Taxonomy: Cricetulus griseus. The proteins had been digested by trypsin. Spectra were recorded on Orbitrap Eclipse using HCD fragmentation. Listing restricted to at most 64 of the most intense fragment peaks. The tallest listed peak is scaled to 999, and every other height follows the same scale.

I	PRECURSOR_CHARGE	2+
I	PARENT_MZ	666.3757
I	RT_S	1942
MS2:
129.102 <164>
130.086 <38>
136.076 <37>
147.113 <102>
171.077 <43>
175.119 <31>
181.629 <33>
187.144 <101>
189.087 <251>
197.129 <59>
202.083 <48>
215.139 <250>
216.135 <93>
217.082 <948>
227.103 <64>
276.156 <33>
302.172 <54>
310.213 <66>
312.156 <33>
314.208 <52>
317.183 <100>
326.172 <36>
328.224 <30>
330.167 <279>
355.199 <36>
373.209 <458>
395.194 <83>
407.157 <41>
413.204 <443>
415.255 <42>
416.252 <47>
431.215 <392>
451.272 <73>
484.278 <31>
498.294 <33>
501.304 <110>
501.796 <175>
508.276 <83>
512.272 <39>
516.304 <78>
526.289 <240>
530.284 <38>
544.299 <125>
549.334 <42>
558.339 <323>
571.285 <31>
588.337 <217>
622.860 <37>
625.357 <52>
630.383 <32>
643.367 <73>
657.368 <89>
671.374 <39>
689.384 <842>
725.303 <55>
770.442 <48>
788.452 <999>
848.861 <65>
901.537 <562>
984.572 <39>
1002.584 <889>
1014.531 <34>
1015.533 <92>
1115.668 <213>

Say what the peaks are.
147.113 y1; 276.156 y2; 373.209 y3; 501.304 y4; 588.337 y5; 689.384 y6; 788.452 y7; 901.537 y8; 451.272 y8^2; 1002.584 y9; 501.796 y9^2; 1115.668 y10; 558.339 y10^2; 622.860 y11^2; 217.082 b2; 330.167 b3; 431.215 b4; 544.299 b5; 643.367 b6; 129.102 y1-H2O; 130.086 y1-NH3; 355.199 y3-H2O; 484.278 y4-NH3; 671.374 y6-H2O; 770.442 y7-H2O; 984.572 y9-H2O; 549.334 y10-H2O^2; 312.156 b3-H2O; 413.204 b4-H2O; 526.289 b5-H2O; 625.357 b6-H2O; 189.087 a2; 302.172 a3; 516.304 a5; 657.368 precursor-H2O^2; 187.144 int IT-CO; 197.129 int IT-H2O; 215.139 int IT; 216.135 int SK; 227.103 int PE; 310.213 int ITL-H2O; 314.208 int TLV; 317.183 int TSK; 328.224 int ITL; 415.255 int TLVT; 416.252 int VTSK

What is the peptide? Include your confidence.
SEITLVTSKPEK
Confidence: 99%
Lower-ranked matches: none

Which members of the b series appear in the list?
b2, b3, b4, b5 and b6.

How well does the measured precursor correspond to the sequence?
That is an error of +1.8 ppm, since the calculated m/z is 666.3745.

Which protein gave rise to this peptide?
Coatomer subunit gamma (Copg2, A0A9J7F3U9), residues 628 to 639; number of other genes with the same peptide: 2.

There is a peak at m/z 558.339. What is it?
m/z 558.339 is due to y10^2, that is, the last 10 residues (ITLVTSKPEK), charge 2+.